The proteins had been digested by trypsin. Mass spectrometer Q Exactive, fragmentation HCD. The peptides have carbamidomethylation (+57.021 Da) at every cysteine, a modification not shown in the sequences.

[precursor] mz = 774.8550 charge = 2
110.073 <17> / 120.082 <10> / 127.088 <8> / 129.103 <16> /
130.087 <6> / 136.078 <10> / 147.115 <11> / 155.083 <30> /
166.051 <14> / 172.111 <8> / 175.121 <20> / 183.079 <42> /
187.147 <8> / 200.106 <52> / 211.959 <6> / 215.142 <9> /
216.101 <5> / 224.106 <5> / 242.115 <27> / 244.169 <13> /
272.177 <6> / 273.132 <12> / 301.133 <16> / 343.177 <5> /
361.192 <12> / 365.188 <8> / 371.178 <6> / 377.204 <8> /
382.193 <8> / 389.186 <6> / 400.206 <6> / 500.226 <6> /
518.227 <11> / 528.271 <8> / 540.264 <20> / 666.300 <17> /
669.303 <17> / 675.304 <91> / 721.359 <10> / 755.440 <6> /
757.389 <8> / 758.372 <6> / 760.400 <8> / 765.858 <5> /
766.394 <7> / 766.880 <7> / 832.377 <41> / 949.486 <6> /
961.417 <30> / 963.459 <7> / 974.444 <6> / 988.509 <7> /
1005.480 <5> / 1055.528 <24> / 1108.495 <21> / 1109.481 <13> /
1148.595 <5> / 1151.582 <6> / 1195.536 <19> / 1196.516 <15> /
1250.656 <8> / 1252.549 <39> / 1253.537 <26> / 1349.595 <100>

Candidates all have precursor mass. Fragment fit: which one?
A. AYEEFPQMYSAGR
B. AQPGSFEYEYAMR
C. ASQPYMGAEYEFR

(B)
Counting the matched b and y ions gives 1 for A, 11 for B and 1 for C.

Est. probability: 0.99
Identified fragments: y1 +R 175.121, y3 +AM 377.204, y4 +Y 540.264, y5 +E 669.303, y6 +Y 832.377, y7 +E 961.417, y8 +F 1108.495, y9 +S 1195.536, y10 +G 1252.549, y11 +P 1349.595, y11^2+ 675.304, b2 +AQ 200.106, y11-H2O^2+ 666.300, b2-NH3 183.079, a2 172.111, prec-H2O^2+ 765.858, int(PG-CO) 127.088, int(PG) 155.083, int(PGS-H2O) 224.106, int(PGS) 242.115, int(PGSF) 389.186, int(PGSFE) 518.227, imm. F 120.082, imm. Y 136.078